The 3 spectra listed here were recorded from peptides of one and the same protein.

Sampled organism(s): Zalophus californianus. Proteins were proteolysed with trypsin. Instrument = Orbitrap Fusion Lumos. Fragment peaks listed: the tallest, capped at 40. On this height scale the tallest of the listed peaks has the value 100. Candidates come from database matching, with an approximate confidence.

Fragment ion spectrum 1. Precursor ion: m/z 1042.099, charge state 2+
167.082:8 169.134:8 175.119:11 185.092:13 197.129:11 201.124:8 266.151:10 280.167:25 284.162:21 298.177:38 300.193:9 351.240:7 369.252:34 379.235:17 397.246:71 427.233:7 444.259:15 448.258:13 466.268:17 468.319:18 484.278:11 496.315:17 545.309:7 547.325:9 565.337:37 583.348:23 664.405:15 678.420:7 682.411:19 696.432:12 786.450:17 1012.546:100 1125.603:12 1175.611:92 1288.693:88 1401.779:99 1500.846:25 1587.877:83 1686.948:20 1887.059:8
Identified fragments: [(167.082, "int PS-H2O"), (169.134, "a2"), (175.119, "y1"), (185.092, "int PS"), (197.129, "b2"), (201.124, "int SL"), (266.151, "b3-H2O"), (280.167, "int PSL-H2O"), (284.162, "b3"), (298.177, "int PSL"), (300.193, "int SLV"), (369.252, "a4"), (379.235, "b4-H2O"), (397.246, "b4"), (427.233, "y4-NH3"), (444.259, "y4"), (468.319, "a5"), (484.278, "int PSLVS"), (496.315, "b5"), (545.309, "y5"), (565.337, "b6-H2O"), (583.348, "b6"), (664.405, "b7-H2O"), (682.411, "b7"), (786.450, "y7"), (1012.546, "y9"), (1175.611, "y10"), (1288.693, "y11"), (1401.779, "y12"), (1500.846, "y13"), (1587.877, "y14"), (1686.948, "y15"), (1887.059, "y17")]
Proposed peptide: VPSLVSVIIYPELQTPATR (99%)

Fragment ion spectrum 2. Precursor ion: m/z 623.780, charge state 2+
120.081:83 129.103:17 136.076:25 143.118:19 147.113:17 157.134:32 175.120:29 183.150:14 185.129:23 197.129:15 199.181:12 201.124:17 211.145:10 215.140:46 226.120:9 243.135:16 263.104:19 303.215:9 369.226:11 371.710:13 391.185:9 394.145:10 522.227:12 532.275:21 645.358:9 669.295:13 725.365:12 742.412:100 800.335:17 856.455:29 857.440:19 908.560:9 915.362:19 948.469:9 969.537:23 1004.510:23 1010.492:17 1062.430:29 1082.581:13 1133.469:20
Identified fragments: [(120.081, "immonium F"), (129.103, "y1-H2O"), (147.113, "y1"), (157.134, "a2"), (185.129, "b2"), (391.185, "y3"), (394.145, "int FDM"), (522.227, "y4"), (669.295, "y5"), (800.335, "y6"), (915.362, "y7"), (1062.430, "y8"), (1133.469, "y9")]
Proposed peptide: IAFDMFMEDK (99%)
Probably co-isolated: ELFDPIIEDR (2+, m/z 623.82): y1 175.120, b2 243.135, y4 532.275, y5 645.358, y6 742.412, y7 857.440, y8 1004.510

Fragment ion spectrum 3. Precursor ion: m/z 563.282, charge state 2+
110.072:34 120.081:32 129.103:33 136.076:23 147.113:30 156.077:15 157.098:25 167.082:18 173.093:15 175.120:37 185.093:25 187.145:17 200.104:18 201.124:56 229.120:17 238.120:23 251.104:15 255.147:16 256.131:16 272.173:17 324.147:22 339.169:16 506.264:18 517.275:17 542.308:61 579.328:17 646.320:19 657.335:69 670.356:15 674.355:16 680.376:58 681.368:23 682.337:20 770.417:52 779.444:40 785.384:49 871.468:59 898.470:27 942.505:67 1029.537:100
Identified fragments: [(110.072, "immonium H"), (120.081, "immonium F"), (129.103, "y1-H2O"), (147.113, "y1"), (324.147, "b2"), (506.264, "y4"), (657.335, "y6-NH3"), (674.355, "y6"), (785.384, "y7-NH3")]
Proposed peptide: WHQPAPFDK (90%)
Probably co-isolated: GAAM[Oxidation]VTAVAYR (2+, m/z 563.29): y1 175.120, b3 200.104, y5 579.328, y6 680.376, y7 779.444

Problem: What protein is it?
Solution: Reelin (RELN, A0A6J2BIX4).